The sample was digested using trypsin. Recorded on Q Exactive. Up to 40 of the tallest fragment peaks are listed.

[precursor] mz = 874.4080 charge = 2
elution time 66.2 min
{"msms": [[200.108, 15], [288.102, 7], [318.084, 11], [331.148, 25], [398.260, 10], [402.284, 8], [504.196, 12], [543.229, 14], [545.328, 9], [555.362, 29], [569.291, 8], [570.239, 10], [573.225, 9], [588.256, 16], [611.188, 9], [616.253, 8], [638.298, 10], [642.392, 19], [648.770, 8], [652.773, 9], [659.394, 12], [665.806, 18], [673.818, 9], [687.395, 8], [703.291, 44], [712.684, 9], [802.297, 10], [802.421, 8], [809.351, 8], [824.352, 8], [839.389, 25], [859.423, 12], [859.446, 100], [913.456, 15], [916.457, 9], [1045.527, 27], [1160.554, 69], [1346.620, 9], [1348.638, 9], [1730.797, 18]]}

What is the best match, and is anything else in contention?
AQMAWDWGC(+57.02)SGPILR, high

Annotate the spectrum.
- b3+, 331.148
- y5+, 555.362
- b5+, 588.256
- y6+, 642.392
- y11++, 673.818
- b6+, 703.291
- y7+, 802.421
- y8+, 859.446
- y9+, 1045.527
- y10+, 1160.554
- y11+, 1346.620

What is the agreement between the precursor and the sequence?
Error +2.5 ppm vs. calculated m/z 874.4058.

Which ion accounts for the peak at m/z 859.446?
m/z 859.446 is identified as y8+, representing the last 8 residues (GCSGPILR), charge 1+.